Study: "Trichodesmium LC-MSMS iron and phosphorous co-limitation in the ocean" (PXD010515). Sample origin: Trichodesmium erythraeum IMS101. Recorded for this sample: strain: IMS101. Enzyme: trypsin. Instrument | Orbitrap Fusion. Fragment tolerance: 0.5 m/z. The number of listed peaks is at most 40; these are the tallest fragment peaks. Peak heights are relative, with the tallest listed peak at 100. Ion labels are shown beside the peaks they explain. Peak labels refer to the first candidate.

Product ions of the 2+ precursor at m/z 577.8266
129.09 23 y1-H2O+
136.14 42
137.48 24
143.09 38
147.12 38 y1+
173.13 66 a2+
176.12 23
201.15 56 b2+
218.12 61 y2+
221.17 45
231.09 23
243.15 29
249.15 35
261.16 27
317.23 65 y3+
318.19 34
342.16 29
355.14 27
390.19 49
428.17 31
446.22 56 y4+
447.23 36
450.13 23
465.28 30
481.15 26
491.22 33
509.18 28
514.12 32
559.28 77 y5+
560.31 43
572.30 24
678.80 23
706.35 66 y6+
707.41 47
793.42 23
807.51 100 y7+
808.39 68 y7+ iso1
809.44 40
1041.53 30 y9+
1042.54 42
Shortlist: {"LSFTFIEVAK": "very high"}
Chemical formula: C56H87N11O15 | Theoretical neutral mass: 1153.6383 Da | Bonds covered: 9 of 9 | Protein's organism: Trichodesmium erythraeum | Neutral mass: 1153.639 Da